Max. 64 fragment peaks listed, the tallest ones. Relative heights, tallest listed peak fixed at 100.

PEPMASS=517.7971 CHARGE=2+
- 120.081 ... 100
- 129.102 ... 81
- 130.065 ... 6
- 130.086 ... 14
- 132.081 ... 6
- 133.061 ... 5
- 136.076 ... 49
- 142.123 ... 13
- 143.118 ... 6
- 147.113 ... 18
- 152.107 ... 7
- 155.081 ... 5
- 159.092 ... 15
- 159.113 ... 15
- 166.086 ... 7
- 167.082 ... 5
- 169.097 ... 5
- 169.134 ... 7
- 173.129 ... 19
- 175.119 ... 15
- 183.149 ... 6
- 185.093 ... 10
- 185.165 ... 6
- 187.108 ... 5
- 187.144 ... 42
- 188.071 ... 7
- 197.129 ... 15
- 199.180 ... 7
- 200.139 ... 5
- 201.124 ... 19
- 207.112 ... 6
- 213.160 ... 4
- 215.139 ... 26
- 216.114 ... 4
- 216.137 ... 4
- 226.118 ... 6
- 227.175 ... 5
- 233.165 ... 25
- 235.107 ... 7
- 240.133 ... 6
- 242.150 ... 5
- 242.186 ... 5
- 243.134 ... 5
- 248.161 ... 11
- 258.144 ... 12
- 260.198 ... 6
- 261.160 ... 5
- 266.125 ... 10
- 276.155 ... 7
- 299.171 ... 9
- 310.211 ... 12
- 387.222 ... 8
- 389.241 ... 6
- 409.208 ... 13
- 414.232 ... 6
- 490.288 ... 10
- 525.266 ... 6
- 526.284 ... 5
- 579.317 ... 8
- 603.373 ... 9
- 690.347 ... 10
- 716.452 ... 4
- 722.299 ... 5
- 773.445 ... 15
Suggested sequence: LTIQGLKDF, probability 60%; or another sequence or form, probability 40%
Ions assigned: 166.086 (y1), 409.208 (y3), 579.317 (y5), 215.139 (b2), 690.347 (y6-NH3), 197.129 (b2-H2O), 310.211 (b3-H2O), 187.144 (a2), 299.171 (internal-IQG), 414.232 (internal-GLKD), 120.081 (immonium F)

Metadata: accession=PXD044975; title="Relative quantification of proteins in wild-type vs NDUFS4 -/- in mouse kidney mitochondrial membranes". The analysed material came from Mus musculus. Conditions of this sample: material: kidney mitochondrial membranes; genotype: wild type; health: healthy; time: age 4-5 weeks. The digesting enzyme was trypsin. Fragmentation by HCD; spectra measured on Q Exactive HF.